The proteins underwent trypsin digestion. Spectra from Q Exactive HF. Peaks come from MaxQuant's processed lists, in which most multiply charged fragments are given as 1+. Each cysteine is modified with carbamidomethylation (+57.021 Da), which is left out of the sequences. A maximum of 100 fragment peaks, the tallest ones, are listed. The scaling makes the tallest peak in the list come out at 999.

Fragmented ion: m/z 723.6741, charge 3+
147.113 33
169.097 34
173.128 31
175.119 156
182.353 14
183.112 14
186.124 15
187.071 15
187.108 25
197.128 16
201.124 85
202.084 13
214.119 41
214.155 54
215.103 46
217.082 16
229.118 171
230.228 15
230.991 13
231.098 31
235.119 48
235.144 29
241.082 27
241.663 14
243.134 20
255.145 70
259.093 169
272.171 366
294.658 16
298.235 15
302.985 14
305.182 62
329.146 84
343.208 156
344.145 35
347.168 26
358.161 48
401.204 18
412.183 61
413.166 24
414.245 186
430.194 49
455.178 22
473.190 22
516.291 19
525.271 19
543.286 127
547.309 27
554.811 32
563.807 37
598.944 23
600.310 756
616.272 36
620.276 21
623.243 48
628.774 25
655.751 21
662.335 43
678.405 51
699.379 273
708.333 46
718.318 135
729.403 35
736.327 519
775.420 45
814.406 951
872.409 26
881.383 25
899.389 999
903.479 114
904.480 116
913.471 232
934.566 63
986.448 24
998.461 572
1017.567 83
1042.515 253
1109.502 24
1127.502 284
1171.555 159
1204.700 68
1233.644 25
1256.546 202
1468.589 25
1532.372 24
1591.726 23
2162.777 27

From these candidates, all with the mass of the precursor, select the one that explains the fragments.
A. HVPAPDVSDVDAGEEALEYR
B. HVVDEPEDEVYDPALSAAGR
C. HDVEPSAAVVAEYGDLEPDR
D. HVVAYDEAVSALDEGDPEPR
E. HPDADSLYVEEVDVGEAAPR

HPDADSLYVEEVDVGEAAPR, listed as E.

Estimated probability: 99%
Fragment matches: 169.097 is int(AP), 173.128 is int(SL-CO), 175.119 is y1, 183.112 is int(SL-H2O), 187.071 is int(DA), 187.108 is int(VD-CO), 201.124 is int(SL), 215.103 is int(VD), 229.118 is int(VE), 231.098 is int(EE-CO), 235.119 is b2, 241.082 is int(EE-H2O), 255.145 is y2-NH3, 259.093 is int(EE), 272.171 is y2, 329.146 is int(GEAA), 343.208 is y3, 344.145 is int(EVD), 358.161 is int(VEE), 414.245 is y4, 473.190 is int(EEVD), 525.271 is y5-H2O, 543.286 is y5, 600.310 is y6, 623.243 is b6, 628.774 is b11 2+, 699.379 is y7, 708.333 is a7, 718.318 is b7-H2O, 736.327 is b7, 814.406 is y8, 881.383 is b8-H2O, 899.389 is b8, 913.471 is y9, 998.461 is b9, 1042.515 is y10, 1109.502 is b10-H2O, 1127.502 is b10, 1171.555 is y11, 1256.546 is b11